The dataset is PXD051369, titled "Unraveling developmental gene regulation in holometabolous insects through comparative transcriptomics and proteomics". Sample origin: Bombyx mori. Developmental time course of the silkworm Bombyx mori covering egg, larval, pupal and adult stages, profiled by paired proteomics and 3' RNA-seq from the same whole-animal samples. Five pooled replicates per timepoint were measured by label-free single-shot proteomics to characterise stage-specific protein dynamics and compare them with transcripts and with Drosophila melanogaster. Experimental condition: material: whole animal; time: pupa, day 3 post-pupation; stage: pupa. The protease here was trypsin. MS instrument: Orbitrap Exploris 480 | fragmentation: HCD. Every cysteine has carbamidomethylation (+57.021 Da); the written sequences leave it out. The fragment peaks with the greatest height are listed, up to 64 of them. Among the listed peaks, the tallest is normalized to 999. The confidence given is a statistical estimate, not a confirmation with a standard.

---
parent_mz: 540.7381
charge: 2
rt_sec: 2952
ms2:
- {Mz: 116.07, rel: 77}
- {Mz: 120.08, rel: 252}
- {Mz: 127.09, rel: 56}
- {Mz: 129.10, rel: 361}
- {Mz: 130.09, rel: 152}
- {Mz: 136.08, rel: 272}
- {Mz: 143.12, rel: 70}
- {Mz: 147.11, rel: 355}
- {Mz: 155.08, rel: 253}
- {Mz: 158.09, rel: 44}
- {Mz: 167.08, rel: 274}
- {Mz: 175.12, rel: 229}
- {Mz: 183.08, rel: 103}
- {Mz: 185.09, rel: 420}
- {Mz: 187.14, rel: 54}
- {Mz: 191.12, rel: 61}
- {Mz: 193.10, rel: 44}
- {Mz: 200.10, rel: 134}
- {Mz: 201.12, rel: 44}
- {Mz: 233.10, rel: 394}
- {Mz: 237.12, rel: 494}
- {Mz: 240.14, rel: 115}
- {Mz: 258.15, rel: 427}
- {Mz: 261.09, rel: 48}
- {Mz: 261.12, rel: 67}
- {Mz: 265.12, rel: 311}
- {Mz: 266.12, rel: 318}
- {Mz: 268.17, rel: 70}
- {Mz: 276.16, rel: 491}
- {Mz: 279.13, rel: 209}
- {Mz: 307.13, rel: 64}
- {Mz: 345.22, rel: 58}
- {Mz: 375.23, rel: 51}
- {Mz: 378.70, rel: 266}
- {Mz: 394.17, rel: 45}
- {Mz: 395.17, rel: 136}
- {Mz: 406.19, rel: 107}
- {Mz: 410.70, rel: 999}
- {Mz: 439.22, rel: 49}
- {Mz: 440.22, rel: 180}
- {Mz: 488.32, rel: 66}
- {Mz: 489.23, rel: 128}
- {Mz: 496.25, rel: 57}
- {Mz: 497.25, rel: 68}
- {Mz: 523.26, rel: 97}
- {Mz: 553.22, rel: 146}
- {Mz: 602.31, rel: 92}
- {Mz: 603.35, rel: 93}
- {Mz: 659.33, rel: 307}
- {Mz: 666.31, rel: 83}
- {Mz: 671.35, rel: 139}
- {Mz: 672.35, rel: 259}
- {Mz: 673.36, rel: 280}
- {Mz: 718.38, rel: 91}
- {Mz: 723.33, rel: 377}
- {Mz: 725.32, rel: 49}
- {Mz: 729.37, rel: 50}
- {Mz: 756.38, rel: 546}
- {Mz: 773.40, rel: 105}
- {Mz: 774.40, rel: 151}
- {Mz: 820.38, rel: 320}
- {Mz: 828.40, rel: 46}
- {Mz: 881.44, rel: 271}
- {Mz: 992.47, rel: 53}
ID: EMPGLM[+15.9949]ACR
Est. probability: 99%
Modified residues: oxidation on M6; Chemical formula: C42H73N13O14S3; Calculated mass: 1079.4562 Da; Backbone bonds with an ion: 6 of 8; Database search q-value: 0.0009; Source protein: Adenosylhomocysteinase (100101173, Q1HPU7); Protein positions: 26-34; Precursor neutral mass: 1079.462 Da
Peaks accounted for:
mz,ion
175.12,y1
406.19,y3
553.22,y4
666.31,y5
723.33,y6
820.38,y7
410.70,y7++
261.09,b2
158.09,y1-NH3
489.23,y4-CH4SO
602.31,y5-CH4SO
659.33,y6-CH4SO
756.38,y7-CH4SO
378.70,y7-CH4SO++
233.10,a2
268.17,internal PGL